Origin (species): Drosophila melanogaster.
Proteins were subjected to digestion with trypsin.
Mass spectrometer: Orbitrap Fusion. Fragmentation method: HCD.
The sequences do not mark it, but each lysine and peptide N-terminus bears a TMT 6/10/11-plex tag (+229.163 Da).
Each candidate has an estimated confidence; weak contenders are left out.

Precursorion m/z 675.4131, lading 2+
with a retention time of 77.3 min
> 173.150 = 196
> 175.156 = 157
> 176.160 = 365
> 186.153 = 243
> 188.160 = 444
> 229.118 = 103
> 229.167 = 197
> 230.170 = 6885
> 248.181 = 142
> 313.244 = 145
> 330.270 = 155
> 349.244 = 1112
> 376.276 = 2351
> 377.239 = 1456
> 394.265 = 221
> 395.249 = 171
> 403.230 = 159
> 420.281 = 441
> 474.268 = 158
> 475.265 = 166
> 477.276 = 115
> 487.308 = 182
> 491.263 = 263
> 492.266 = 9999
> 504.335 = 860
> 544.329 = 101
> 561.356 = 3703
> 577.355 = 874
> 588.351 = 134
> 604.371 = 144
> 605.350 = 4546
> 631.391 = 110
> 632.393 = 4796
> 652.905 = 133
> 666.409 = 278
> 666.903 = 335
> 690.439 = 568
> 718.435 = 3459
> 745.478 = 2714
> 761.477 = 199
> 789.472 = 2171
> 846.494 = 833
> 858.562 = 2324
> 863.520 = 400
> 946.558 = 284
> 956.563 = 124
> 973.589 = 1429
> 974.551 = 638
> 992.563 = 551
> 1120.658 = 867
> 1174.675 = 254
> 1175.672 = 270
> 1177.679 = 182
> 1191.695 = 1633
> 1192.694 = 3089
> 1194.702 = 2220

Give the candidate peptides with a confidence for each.
1) FDIIAGQK (very high, 99%)

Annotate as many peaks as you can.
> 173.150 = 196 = none
> 175.156 = 157 = none
> 176.160 = 365 = none
> 186.153 = 243 = none
> 188.160 = 444 = none
> 229.118 = 103 = int. DI
> 229.167 = 197 = none
> 230.170 = 6885 = whole tag
> 248.181 = 142 = none
> 313.244 = 145 = none
> 330.270 = 155 = none
> 349.244 = 1112 = a1
> 376.276 = 2351 = y1
> 377.239 = 1456 = b1
> 394.265 = 221 = none
> 395.249 = 171 = none
> 403.230 = 159 = none
> 420.281 = 441 = none
> 474.268 = 158 = none
> 475.265 = 166 = none
> 477.276 = 115 = none
> 487.308 = 182 = y2-NH3
> 491.263 = 263 = none
> 492.266 = 9999 = b2
> 504.335 = 860 = y2
> 544.329 = 101 = y3-NH3
> 561.356 = 3703 = y3
> 577.355 = 874 = a3
> 588.351 = 134 = none
> 604.371 = 144 = none
> 605.350 = 4546 = b3
> 631.391 = 110 = none
> 632.393 = 4796 = y4
> 652.905 = 133 = none
> 666.409 = 278 = precursor-H2O++
> 666.903 = 335 = precursor-NH3++
> 690.439 = 568 = a4
> 718.435 = 3459 = b4
> 745.478 = 2714 = y5
> 761.477 = 199 = a5
> 789.472 = 2171 = b5
> 846.494 = 833 = b6
> 858.562 = 2324 = y6
> 863.520 = 400 = none
> 946.558 = 284 = a7
> 956.563 = 124 = y7-NH3
> 973.589 = 1429 = y7
> 974.551 = 638 = b7
> 992.563 = 551 = none
> 1120.658 = 867 = none
> 1174.675 = 254 = none
> 1175.672 = 270 = none
> 1177.679 = 182 = none
> 1191.695 = 1633 = none
> 1192.694 = 3089 = none
> 1194.702 = 2220 = none

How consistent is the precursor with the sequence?
The expected m/z is 675.4133, making the error -0.3 ppm.

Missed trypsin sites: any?
There are none.

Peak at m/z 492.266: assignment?
At m/z 492.266 the ion is b2, which denotes the first 2 residues (FD), charge 1+.